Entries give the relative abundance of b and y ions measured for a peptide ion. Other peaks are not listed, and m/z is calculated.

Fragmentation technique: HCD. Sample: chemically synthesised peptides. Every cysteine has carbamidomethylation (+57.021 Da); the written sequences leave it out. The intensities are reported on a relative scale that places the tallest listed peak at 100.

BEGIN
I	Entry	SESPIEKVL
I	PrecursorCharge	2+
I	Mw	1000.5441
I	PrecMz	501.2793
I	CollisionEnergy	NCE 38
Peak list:
132.102: 26 <y1>
217.082: 100 <b2>
231.170: 6 <y2>
301.200: 1 <y5^2>
304.114: 12 <b3>
349.726: 42 <y6^2>
359.265: 21 <y3>
393.242: 4 <y7^2>
401.167: 3 <b4>
488.308: 21 <y4>
601.392: 12 <y5>
643.293: 3 <b6>
698.445: 14 <y6>
785.477: 6 <y7>
870.457: 2 <b8>
END

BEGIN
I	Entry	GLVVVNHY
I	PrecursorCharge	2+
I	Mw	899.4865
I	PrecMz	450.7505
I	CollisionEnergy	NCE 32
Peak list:
171.113: 75 <b2>
182.081: 12 <y1>
270.181: 46 <b3>
319.140: 100 <y2>
369.250: 4 <b4>
433.183: 62 <y3>
532.251: 72 <y4>
631.320: 85 <y5>
730.388: 34 <y6>
END

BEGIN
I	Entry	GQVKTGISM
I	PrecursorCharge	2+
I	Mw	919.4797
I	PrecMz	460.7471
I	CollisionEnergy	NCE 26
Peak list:
150.058: 71 <y1>
186.087: 71 <b2>
237.090: 100 <y2>
285.156: 15 <b3>
286.164: 2 <b6^2>
350.174: 1 <y3>
386.222: 5 <b8^2>
407.196: 2 <y4>
413.251: 2 <b4>
432.236: 2 <y8^2>
508.244: 6 <y5>
514.298: 3 <b5>
571.320: 9 <b6>
636.339: 47 <y6>
684.404: 53 <b7>
735.407: 86 <y7>
771.436: 32 <b8>
END

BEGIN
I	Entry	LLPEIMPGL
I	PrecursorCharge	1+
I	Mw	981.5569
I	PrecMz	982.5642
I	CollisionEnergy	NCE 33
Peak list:
189.123: 3 <y2>
227.175: 10 <b2>
286.176: 100 <y3>
324.228: 9 <b3>
417.217: 47 <y4>
453.271: 64 <b4>
566.355: 44 <b5>
697.395: 20 <b6>
756.396: 21 <y7>
851.470: 2 <b8>
869.480: 4 <y8>
END

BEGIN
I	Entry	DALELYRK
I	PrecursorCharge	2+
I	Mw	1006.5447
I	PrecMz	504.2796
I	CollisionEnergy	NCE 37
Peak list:
147.113: 3 <y1>
187.071: 48 <b2>
290.184: 3 <y4^2>
300.155: 14 <b3>
303.214: 6 <y2>
354.706: 3 <y5^2>
411.248: 9 <y6^2>
429.198: 4 <b4>
446.766: 2 <y7^2>
466.277: 27 <y3>
579.361: 72 <y4>
708.404: 100 <y5>
821.488: 33 <y6>
892.525: 1 <y7>
END

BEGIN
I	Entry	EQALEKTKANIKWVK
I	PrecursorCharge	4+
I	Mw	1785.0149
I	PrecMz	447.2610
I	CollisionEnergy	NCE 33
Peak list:
147.113: 98 <y1>
216.634: 2 <y3^2>
246.181: 34 <y2>
258.108: 7 <b2>
280.681: 4 <y4^2>
310.175: 13 <b8^3>
329.146: 4 <b3>
337.223: 4 <y5^2>
363.226: 6 <y9^3>
394.245: 9 <y6^2>
405.924: 16 <y10^3>
429.763: 15 <y7^2>
432.261: 60 <y3>
448.938: 22 <y11^3>
486.633: 71 <y12^3>
493.811: 21 <y8^2>
510.312: 100 <y13^3>
544.335: 50 <y9^2>
560.355: 37 <y4>
608.382: 50 <y10^2>
672.904: 61 <y11^2>
677.888: 6 <b12^2>
729.446: 9 <y12^2>
787.482: 12 <y6>
858.520: 22 <y7>
986.615: 4 <y8>
1087.662: 6 <y9>
END